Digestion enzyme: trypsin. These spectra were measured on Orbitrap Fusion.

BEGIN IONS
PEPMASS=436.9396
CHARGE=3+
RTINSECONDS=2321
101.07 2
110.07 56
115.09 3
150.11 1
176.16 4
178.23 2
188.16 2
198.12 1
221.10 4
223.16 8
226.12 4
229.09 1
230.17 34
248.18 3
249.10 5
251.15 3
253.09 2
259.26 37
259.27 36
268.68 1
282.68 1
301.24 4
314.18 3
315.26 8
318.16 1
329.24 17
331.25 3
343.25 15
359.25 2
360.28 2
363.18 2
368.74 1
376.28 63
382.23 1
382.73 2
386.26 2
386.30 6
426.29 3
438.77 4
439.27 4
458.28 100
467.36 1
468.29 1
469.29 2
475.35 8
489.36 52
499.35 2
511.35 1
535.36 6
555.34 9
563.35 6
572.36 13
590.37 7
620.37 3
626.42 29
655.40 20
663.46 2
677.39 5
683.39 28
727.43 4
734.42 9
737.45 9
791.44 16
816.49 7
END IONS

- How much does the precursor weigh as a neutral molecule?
  A neutral mass of 1307.797 Da follows from (m/z − 1.00728) × 3.

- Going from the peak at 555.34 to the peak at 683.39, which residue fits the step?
  Measured gap 128.05 versus residue mass 128.06: a match to glutamine (Q).

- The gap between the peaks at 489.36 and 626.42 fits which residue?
  A gap of 137.06 fits histidine (H), residue mass 137.06.

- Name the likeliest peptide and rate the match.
  1. [+229.1629]-LDPQHIK[+229.1629] - very high, 99%

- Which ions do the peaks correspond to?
  101.07 (immonium Q); 110.07 (immonium H); 198.12 (int(PQ-CO)); 223.16 (int(HI-CO)); 226.12 (int(PQ)); 230.17 (intact tag); 251.15 (int(HI)); 315.26 (a1); 343.25 (b1); 359.25 (y1-NH3); 363.18 (int(PQH)); 376.28 (y1); 458.28 (b2); 489.36 (y2); 555.34 (b3); 626.42 (y3); 655.40 (a4); 683.39 (b4); 737.45 (y4-NH3)

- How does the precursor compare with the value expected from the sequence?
  The deviation from the calculated m/z of 436.9395 is +0.2 ppm.